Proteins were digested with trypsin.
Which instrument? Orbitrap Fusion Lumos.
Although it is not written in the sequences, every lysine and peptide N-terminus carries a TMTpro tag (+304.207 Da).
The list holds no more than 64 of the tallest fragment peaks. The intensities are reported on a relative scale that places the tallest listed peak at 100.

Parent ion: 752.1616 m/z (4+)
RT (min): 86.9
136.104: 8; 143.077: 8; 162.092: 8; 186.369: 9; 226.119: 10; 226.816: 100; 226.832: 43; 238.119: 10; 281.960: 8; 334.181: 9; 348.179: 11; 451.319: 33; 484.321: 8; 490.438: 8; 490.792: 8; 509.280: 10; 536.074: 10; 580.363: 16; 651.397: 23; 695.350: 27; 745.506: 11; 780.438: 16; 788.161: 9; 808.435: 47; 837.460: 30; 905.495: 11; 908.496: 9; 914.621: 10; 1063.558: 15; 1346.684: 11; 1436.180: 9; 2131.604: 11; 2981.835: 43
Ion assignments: 451.319 (y1) | 580.363 (y2) | 651.397 (y3) | 780.438 (y4) | 837.460 (y5) | 908.496 (y6) | 509.280 (b2) | 695.350 (b3) | 808.435 (b4) | 905.495 (b5) | 1063.558 (b7)
Candidate: M[+15.9949]GWLPSAPQLGTNPLTIAGEAEK
Confidence in the match: almost certain, 99%
Modified residues: oxidation on M1; Monoisotopic mass: 3004.6189 Da; Mass error: -0.5 ppm; Matched intensity: 40%; Cleavages seen: 11 of 22; Precursor neutral mass: 3004.617 Da